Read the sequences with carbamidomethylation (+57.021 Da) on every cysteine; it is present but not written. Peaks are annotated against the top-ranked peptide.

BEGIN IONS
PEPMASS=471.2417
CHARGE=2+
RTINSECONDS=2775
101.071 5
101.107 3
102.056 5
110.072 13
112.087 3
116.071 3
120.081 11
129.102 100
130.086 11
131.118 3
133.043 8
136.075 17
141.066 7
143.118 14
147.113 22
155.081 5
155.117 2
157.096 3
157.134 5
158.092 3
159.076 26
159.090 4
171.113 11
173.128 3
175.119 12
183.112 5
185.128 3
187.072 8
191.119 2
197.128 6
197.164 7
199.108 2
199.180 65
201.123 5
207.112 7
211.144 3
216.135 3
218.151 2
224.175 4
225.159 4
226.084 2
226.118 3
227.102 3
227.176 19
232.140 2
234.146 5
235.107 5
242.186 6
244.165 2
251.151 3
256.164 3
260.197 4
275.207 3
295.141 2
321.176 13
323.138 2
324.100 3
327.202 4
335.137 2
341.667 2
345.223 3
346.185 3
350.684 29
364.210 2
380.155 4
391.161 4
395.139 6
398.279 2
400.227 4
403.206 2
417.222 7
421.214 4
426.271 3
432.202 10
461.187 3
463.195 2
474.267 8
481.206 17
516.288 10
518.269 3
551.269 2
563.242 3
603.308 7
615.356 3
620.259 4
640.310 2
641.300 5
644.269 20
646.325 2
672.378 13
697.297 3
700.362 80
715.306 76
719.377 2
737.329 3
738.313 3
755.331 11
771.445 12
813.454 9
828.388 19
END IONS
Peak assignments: 129.102 y1-H2O, 715.306 y6, 199.180 a2, 147.113 y1, 644.269 y5, 828.388 y7, 227.176 b2, 481.206 y4, 136.075 immonium Y, 321.176 y3, 130.086 y1-NH3, 133.043 immonium C(cam), 395.139 internal-AYC, 234.146 y2, 697.297 y6-H2O, 101.107 immonium K, 216.135 y2-H2O, 463.195 y4-H2O
Likeliest peptide: LLAYCSSK
Reliability: almost certain
Mods: only the fixed ones; Calculated mass: 940.4688 Da; Precursor error: +0.0 ppm; Share of listed intensity explained: 45%; Taxon: Mus musculus

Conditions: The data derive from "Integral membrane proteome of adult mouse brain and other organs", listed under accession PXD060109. Biological source: Mus musculus. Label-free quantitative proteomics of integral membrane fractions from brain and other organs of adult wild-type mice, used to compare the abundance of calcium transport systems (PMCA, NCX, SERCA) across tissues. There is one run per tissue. Experimental condition: genotype: wild type; material: kidney; extract: integral membrane fraction (carbonate-extracted); time: adult. Protein cleavage by trypsin.